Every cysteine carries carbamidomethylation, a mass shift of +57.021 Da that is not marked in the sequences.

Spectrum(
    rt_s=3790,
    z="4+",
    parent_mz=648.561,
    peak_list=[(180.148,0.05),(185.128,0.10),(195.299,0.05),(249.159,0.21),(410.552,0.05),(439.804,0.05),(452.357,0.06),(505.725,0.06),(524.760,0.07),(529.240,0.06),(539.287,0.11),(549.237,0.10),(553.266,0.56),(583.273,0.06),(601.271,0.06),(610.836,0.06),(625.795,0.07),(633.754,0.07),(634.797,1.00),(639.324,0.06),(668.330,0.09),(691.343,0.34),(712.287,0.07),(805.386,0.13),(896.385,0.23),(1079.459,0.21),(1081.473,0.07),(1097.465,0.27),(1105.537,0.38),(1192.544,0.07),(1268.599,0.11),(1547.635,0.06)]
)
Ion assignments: 185.128 [b2] | 505.725 [b9++] | 524.760 [y10++] | 539.287 [y5] | 549.237 [b10++] | 553.266 [y11++] | 625.795 [y12-H2O++] | 634.797 [y12++] | 668.330 [y6] | 691.343 [y13++] | 805.386 [y7] | 896.385 [b8] | 1079.459 [b10-H2O] | 1097.465 [b10] | 1105.537 [y11] | 1192.544 [b11-H2O] | 1268.599 [y12]
Shortlist:
  AIVAHCEDNSLIYGGSVHEGTFSK - good, 90%
Modified residues: only the fixed ones
Formula: C112H171N31O38S
Calculated mass: 2590.2122 Da
Backbone bonds with an ion: 11 of 23
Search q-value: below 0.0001
Source protein: Dihydroorotase (pyrC, P25995)
Protein positions: 174-197
Precursor neutral mass: 2590.215 Da
Residues the ladder does not order: A1-I2, V3-D8, G15-V17, G20-K24

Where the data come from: The study covers Escherichia coli and Bacillus subtilis subsp. subtilis 6051-HGW. Recorded for this sample: strain: ATCC 6051; material: cells; medium: Bacillus minimal medium with glucose; treatment: glucose-2-13C labeling; dose: 0% 13C2 glucose (natural abundance). The proteins underwent trypsin digestion. Note that the data were acquired on Q Exactive Plus with HCD fragmentation.